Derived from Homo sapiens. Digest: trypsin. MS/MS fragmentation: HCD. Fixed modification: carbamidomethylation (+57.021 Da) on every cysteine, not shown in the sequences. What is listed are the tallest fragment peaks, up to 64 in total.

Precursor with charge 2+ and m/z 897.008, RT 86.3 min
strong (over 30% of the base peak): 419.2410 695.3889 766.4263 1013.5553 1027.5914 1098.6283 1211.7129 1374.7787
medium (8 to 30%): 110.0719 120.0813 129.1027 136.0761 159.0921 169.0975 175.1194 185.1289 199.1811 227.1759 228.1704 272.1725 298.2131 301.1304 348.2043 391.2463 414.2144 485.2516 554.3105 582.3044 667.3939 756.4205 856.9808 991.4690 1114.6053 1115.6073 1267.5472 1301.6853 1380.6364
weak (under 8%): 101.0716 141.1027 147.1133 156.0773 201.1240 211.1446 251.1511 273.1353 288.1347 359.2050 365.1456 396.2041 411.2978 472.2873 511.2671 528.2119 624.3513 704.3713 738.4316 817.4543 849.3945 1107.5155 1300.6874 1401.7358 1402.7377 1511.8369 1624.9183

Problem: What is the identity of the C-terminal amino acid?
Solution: The residue is arginine (R).

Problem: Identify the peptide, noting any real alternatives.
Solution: APLHYLAPLLSNLSQR (99%)

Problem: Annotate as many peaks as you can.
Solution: imm(Q) at 101.0716; imm(H) at 110.0719; imm(Y) at 136.0761; a2 at 141.1027; b2 at 169.0975; y1 at 175.1194; int(LA) at 185.1289; int(LL-CO) at 199.1811; int(LS) at 201.1240; int(PL) at 211.1446; int(LL) at 227.1759; int(LH) at 251.1511; int(HY-CO) at 273.1353; int(HY) at 301.1304; int(PLH) at 348.2043; a4 at 391.2463; int(LHY) at 414.2144; b4 at 419.2410; int(HYLA) at 485.2516; int(PLHY) at 511.2671; a5 at 554.3105; b5 at 582.3044; int(PLHYL) at 624.3513; a6 at 667.3939; b6 at 695.3889; y6 at 704.3713; a7 at 738.4316; y13(2+) at 756.4205; b7 at 766.4263; y7 at 817.4543; y9 at 1027.5914; y10 at 1098.6283; y11 at 1211.7129; y12 at 1374.7787; y13 at 1511.8369; y14 at 1624.9183

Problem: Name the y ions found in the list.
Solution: y1, y6, y7, y9, y10, y11, y12, y13 and y14.

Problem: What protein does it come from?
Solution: Protein HGH1 homolog (HGH1, Q9BTY7), residues 171 to 186.